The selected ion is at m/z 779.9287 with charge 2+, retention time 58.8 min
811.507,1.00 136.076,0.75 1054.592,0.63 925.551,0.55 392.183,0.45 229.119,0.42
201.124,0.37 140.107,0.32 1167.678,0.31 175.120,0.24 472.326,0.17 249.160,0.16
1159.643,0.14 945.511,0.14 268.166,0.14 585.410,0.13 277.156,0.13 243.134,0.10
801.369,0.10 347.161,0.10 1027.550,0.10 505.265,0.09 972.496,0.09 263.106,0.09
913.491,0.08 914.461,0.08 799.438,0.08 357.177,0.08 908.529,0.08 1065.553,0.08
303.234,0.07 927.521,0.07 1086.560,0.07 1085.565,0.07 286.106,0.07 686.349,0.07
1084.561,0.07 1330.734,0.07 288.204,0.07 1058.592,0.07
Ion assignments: 175.120 is y1 | 288.204 is y2 | 472.326 is y3 | 585.410 is y4 | 811.507 is y6 | 925.551 is y7 | 1054.592 is y8 | 1167.678 is y9 | 1330.734 is y10 | 229.119 is b2 | 392.183 is b3 | 505.265 is b4 | 908.529 is y7-NH3 | 201.124 is a2 | 243.134 is internal LE | 249.160 is internal LY-CO | 277.156 is internal LY | 357.177 is internal LEN | 136.076 is Y immonium
First choice: DLYLENPEIK(prop)IR
Conf.: strong
Other candidates: -
PTMs: propionylation on K10
Error: +1.7 ppm
Bonds covered: 9 of 11
From protein: Protein-glutamine gamma-glutamyltransferase 2 (TGM2, P21980)
Location: 581-592
Protein's organism: Homo sapiens
Order not shown by the fragments: D1-L2, P7-E8

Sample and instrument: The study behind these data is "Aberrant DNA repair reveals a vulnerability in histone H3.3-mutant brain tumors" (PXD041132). Organism(s): Homo sapiens. Experimental condition: strain: U2OS; material: cells (histone gel bands from total extract). The peptides result from digestion with trypsin. Setup: Q Exactive HF, HCD.